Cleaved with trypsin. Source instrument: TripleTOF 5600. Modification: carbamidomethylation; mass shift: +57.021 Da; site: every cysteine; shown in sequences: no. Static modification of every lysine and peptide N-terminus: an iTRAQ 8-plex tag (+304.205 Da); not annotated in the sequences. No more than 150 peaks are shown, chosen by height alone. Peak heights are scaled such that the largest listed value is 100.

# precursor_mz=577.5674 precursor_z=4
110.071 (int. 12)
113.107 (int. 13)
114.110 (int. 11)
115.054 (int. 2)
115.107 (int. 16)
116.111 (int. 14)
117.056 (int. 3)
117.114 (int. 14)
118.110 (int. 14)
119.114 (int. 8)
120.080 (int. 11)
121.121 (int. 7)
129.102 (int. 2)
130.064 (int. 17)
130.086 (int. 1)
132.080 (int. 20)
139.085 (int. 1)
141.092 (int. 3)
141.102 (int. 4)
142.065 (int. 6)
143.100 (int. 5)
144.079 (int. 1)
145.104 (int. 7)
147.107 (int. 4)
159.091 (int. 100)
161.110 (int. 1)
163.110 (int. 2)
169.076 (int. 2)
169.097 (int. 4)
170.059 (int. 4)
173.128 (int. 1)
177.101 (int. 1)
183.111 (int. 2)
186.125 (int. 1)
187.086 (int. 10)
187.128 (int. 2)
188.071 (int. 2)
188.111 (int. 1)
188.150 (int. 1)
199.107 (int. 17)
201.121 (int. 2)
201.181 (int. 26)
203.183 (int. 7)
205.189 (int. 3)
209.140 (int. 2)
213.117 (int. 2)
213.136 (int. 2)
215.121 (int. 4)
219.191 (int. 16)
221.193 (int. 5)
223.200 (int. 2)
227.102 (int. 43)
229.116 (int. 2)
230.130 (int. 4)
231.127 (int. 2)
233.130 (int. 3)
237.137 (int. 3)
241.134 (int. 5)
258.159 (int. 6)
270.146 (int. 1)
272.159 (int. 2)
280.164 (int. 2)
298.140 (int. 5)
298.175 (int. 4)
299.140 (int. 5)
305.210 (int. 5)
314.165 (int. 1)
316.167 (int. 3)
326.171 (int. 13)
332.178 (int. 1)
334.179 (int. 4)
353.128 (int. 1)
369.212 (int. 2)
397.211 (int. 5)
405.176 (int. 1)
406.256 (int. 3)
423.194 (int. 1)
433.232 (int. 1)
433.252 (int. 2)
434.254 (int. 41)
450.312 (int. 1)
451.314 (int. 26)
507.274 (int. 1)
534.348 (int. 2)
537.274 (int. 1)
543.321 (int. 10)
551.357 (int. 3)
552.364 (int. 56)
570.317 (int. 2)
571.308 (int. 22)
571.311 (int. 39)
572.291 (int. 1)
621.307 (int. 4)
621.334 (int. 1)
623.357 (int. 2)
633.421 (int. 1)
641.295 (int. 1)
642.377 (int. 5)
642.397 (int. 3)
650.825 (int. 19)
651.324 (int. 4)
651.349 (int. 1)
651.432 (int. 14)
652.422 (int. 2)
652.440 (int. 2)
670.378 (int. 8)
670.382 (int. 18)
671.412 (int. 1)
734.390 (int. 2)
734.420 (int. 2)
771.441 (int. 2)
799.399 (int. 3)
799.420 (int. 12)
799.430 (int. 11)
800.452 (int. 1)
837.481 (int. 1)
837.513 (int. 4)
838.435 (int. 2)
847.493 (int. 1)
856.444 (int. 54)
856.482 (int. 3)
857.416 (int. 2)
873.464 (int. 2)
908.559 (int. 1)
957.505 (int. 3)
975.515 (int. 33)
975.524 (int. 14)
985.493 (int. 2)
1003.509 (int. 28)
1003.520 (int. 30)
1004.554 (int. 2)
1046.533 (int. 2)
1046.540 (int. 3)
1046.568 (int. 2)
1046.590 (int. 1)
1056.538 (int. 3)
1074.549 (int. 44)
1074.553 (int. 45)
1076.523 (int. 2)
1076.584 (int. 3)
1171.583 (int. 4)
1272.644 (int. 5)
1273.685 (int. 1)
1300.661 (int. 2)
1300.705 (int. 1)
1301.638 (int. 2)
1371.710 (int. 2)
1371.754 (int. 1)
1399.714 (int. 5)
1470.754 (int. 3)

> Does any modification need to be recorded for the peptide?
None.

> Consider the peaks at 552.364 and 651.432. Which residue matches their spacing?
Gap 99.068: valine (V), residue mass 99.068.

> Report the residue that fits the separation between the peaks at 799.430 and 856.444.
The gap comes to 57.014. The residue that fits is glycine (G), residue mass 57.021.

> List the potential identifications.
EHVEGFAPEVAWVTK
Estimated confidence: near certain
Also possible: nothing close

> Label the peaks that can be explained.
451.314 y1
552.364 y2
651.432 y3
837.513 y4
908.559 y5
434.254 b1
571.311 b2
670.382 b3
799.430 b4
856.444 b5
1003.520 b6
1074.553 b7
1300.661 b9
650.825 b9++
1399.714 b10
1470.754 b11
534.348 y2-H2O
633.421 y3-H2O
838.435 b5-H2O
985.493 b6-H2O
1056.538 b7-H2O
406.256 a1
543.321 a2
642.377 a3
975.515 a6
1272.644 a9
1371.710 a10
141.102 internal-AP-CO
169.097 internal-AP
173.128 internal-VT-CO
183.111 internal-VT-H2O
199.107 internal-PE-CO
201.121 internal-VT
227.102 internal-PE
229.116 internal-VE
298.140 internal-APE
316.167 internal-FAP
326.171 internal-PEV
405.176 internal-EGFA
110.071 immonium H
159.091 immonium W
305.210 whole tag
113.107 tag reporter
114.110 tag reporter
115.107 tag reporter
116.111 tag reporter
117.114 tag reporter
118.110 tag reporter
119.114 tag reporter
121.121 tag reporter
651.324 b9++ isotope
652.440 y3 isotope

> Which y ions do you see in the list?
y1, y2, y3, y4 and y5.

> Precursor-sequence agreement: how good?
Expected m/z 577.5703; deviation -5.0 ppm.